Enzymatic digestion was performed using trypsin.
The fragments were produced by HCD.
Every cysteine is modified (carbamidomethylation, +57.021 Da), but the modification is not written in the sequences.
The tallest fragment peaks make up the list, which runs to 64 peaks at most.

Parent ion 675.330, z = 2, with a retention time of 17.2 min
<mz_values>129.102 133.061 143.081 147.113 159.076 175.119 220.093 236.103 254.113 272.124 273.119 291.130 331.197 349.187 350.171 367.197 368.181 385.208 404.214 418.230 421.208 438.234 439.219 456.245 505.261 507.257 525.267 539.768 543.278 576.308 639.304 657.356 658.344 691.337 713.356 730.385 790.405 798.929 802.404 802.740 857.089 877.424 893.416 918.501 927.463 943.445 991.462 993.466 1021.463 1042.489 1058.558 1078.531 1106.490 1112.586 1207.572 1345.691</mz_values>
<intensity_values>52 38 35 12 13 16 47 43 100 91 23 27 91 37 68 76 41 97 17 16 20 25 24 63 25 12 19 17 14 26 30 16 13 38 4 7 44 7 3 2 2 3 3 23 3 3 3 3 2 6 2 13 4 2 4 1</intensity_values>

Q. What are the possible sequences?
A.
* AAECKVDSIGSGR	99%

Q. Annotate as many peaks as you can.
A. 175.119 is y1 | 576.308 is y6 | 691.337 is y7 | 790.405 is y8 | 918.501 is y9 | 1078.531 is y10 | 539.768 is y10^2 | 1207.572 is y11 | 143.081 is b2 | 272.124 is b3 | 254.113 is b3-H2O